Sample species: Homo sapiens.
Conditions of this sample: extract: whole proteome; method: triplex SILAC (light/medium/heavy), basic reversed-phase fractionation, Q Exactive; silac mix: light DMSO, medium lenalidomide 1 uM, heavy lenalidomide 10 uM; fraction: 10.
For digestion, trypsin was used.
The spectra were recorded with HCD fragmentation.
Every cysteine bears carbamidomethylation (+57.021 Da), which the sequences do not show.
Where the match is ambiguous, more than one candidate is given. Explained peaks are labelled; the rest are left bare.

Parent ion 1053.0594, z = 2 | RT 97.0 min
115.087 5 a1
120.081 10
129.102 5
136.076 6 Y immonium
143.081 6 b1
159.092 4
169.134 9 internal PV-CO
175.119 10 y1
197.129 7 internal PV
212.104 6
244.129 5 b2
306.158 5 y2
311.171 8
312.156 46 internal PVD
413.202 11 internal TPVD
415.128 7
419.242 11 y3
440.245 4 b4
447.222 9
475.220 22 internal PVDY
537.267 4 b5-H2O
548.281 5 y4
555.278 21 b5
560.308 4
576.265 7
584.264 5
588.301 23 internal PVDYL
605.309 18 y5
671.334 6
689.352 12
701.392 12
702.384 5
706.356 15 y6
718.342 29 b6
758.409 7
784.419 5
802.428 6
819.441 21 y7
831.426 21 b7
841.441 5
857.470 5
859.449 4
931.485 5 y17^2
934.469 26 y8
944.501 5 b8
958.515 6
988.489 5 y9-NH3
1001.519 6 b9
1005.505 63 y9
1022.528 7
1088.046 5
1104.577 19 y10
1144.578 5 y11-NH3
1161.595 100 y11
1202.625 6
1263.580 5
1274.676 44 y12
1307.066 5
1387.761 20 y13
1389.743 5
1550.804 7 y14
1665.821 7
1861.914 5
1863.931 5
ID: [+43.0058]-VTPVDYLLGVADLTGELMR
Certainty: 0.90
Formula: C93H153N23O30S
Monoisotopic mass: 2104.0874 Da
Mass error: +8.0 ppm
Bond coverage: 17 of 18
Protein: Translin-associated protein X (TSNAX, Q99598)
Location: 182-200
Observed mass: 2104.104 Da
Order not shown by the fragments: P3-V4